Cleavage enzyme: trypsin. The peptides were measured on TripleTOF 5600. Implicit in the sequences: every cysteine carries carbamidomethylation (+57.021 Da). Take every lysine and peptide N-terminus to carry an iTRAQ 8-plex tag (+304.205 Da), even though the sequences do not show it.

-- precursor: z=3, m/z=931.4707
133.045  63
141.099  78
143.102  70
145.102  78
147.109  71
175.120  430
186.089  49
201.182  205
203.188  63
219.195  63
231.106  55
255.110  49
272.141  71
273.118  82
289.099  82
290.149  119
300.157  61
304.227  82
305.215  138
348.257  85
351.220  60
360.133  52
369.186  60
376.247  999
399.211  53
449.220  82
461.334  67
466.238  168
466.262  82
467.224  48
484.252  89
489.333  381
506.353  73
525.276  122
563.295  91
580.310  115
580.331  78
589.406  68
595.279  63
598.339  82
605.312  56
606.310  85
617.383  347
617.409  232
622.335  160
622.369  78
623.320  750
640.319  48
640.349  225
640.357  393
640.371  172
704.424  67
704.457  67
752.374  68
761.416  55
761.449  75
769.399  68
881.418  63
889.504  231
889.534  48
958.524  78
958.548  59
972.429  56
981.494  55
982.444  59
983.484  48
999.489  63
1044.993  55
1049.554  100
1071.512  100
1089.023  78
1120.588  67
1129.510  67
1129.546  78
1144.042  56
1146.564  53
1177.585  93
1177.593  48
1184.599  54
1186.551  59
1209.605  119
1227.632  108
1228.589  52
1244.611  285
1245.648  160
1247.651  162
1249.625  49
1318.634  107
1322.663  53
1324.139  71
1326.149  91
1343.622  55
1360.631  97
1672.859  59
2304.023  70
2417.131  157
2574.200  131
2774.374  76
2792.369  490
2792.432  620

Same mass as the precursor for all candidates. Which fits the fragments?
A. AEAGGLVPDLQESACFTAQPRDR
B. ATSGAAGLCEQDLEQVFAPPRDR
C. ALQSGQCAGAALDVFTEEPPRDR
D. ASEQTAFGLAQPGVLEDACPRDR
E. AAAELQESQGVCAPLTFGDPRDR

It's C: ALQSGQCAGAALDVFTEEPPRDR.

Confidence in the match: 99%
Annotation: 133.045 = immonium C(cam), 175.120 = y1, 186.089 = internal GQ, 273.118 = y2-NH3, 289.099 = internal QC, 290.149 = y2, 300.157 = internal ALD, 305.215 = tag ion, 348.257 = a1, 360.133 = internal QCA, 369.186 = internal PRD, 376.247 = b1, 461.334 = a2, 466.238 = internal PPRD, 489.333 = b2, 589.406 = a3, 617.383 = b3, 622.335 = y5-H2O, 623.320 = y10++, 640.349 = y5, 704.424 = b4, 752.374 = y6-NH3, 761.449 = b5, 769.399 = y6, 881.418 = y7-NH3, 889.504 = b6, 981.494 = y8-H2O, 982.444 = y8-NH3, 999.489 = y8, 1044.993 = y19++, 1049.554 = b7, 1120.588 = b8, 1129.510 = y9-NH3, 1144.042 = y21-NH3++, 1146.564 = y9, 1177.593 = b9, 1227.632 = y10-H2O, 1228.589 = y10-NH3, 1343.622 = y11-NH3, 1360.631 = y11, 1672.859 = y15, 2304.023 = y21, 2417.131 = y22